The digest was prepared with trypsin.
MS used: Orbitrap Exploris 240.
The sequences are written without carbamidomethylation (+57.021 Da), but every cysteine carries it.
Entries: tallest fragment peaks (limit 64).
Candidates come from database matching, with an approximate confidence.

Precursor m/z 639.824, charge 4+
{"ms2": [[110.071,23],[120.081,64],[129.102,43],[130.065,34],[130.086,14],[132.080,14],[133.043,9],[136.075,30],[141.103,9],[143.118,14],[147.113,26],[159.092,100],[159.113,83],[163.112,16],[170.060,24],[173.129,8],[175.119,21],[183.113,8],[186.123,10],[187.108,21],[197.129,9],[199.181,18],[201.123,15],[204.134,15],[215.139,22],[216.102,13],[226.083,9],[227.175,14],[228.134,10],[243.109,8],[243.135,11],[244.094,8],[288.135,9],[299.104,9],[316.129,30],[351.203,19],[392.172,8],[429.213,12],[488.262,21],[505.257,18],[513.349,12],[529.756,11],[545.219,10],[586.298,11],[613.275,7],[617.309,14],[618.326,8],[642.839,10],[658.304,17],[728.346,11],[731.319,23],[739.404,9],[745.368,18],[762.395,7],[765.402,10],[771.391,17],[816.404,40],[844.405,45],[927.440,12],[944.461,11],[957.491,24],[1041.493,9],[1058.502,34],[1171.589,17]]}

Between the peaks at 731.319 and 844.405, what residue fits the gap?
Between the peaks lies a gap of 113.086, matching leucine or isoleucine (L/I), for which the residue mass is 113.084.

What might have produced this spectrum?
SVDGKEDLIWELLNQAQEHFGK
Assignment confidence: 99%

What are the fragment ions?
147.113 is y_1 | 204.134 is y_2 | 351.203 is y_3 | 488.262 is y_4 | 617.309 is y_5 | 745.368 is y_6 | 816.404 is y_7 | 944.461 is y_8 | 1058.502 is y_9 | 529.756 is y_9++ | 1171.589 is y_10 | 586.298 is y_10++ | 642.839 is y_11++ | 187.108 is b_2 | 731.319 is b_7 | 844.405 is b_8 | 957.491 is b_9 | 129.102 is y_1-H2O | 130.086 is y_1-NH3 | 186.123 is y_2-H2O | 728.346 is y_6-NH3 | 927.440 is y_8-NH3 | 159.113 is a_2 | 199.181 is internal LI-CO | 215.139 is internal EL-CO | 227.175 is internal LI | 228.134 is internal LN | 243.109 is internal NQ | 243.135 is internal EL | 288.135 is internal WE-CO | 316.129 is internal WE | 429.213 is internal IWE | 110.071 is imm. H | 120.081 is imm. F | 159.092 is imm. W

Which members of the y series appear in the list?
y1, y2, y3, y4, y5, y6, y7, y8, y9, y10 and y11.

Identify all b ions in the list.
b2, b7, b8 and b9.

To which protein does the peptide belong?
Serotransferrin (TF, P19134), residues 274 to 295; the same sequence is also encoded elsewhere (other genes: 1).